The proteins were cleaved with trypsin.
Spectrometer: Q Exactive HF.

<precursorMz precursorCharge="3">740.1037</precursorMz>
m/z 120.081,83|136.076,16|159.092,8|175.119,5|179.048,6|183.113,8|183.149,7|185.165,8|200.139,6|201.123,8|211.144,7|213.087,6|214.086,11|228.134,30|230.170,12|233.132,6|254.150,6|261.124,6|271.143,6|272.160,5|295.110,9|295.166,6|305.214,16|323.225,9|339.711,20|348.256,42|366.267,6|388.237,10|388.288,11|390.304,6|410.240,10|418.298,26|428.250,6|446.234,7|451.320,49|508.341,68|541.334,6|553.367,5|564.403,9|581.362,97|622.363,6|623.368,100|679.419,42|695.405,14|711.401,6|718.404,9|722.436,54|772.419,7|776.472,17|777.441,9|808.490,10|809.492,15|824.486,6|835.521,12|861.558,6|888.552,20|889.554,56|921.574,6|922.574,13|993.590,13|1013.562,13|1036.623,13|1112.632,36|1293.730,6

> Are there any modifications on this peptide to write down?
Yes, the peptide carries a TMTpro tag on K19.

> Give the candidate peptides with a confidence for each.
1. INLSLSTLGNVISALVDGK(tmtpro) | 99%

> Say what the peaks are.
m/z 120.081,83 unknown|136.076,16 unknown|159.092,8 unknown|175.119,5 unknown|179.048,6 unknown|183.113,8 unknown|183.149,7 unknown|185.165,8 unknown|200.139,6 a2|201.123,8 unknown|211.144,7 unknown|213.087,6 unknown|214.086,11 unknown|228.134,30 b2|230.170,12 unknown|233.132,6 unknown|254.150,6 int TLG-H2O|261.124,6 unknown|271.143,6 int GNV|272.160,5 int TLG|295.110,9 unknown|295.166,6 unknown|305.214,16 intact tag|323.225,9 unknown|339.711,20 unknown|348.256,42 unknown|366.267,6 unknown|388.237,10 unknown|388.288,11 unknown|390.304,6 unknown|410.240,10 b4-H2O|418.298,26 unknown|428.250,6 b4|446.234,7 unknown|451.320,49 y1|508.341,68 y2|541.334,6 b5|553.367,5 unknown|564.403,9 unknown|581.362,97 unknown|622.363,6 unknown|623.368,100 y3|679.419,42 unknown|695.405,14 unknown|711.401,6 b7-H2O|718.404,9 unknown|722.436,54 y4|772.419,7 unknown|776.472,17 unknown|777.441,9 unknown|808.490,10 unknown|809.492,15 unknown|824.486,6 b8-H2O|835.521,12 y5|861.558,6 unknown|888.552,20 y6-H2O|889.554,56 unknown|921.574,6 unknown|922.574,13 unknown|993.590,13 y7|1013.562,13 b10|1036.623,13 unknown|1112.632,36 b11|1293.730,6 unknown

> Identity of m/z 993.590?
Ion: y7. m/z: 993.590. Corresponds to the last 7 residues (SALVDGK), charge 1+.